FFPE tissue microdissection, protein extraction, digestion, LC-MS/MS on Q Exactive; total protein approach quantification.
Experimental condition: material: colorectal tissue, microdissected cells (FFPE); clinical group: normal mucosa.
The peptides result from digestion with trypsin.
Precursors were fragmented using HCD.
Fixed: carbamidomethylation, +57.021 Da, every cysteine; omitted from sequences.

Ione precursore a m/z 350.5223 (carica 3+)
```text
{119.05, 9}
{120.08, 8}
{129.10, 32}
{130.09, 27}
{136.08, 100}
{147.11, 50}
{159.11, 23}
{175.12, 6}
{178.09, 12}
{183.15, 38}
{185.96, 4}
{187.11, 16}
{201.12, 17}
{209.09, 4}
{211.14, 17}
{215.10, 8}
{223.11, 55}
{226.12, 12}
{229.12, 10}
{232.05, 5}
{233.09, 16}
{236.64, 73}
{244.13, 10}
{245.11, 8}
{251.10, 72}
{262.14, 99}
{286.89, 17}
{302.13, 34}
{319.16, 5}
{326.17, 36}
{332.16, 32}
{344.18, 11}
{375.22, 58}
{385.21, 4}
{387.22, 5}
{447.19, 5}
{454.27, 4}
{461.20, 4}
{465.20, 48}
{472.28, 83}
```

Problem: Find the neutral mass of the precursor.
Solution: 1048.545 Da, the result of (m/z minus 1.00728) times 3.

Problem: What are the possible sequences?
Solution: YSVDIPLDK
Assignment confidence: 0.99

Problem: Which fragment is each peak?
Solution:
  129.10 y1-H2O
  130.09 y1-NH3
  136.08 immonium Y
  147.11 y1
  159.11 int(SV-CO)
  183.15 int(IP-CO)
  187.11 int(SV)
  201.12 int(DI-CO)
  211.14 int(IP)
  215.10 int(VD)
  223.11 a2
  229.12 int(DI)
  233.09 b2-H2O
  236.64 y4++
  244.13 y2-H2O
  245.11 y2-NH3
  251.10 b2
  262.14 y2
  302.13 int(SVD)
  326.17 int(DIP)
  332.16 b3-H2O
  375.22 y3
  447.19 b4-H2O
  454.27 y4-H2O
  465.20 b4
  472.28 y4

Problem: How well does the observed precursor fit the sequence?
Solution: By calculation the m/z is 350.5220, which means an error of +0.9 ppm.

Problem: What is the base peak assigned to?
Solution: You are looking at immonium Y at m/z 136.08, which corresponds to the immonium ion of tyrosine.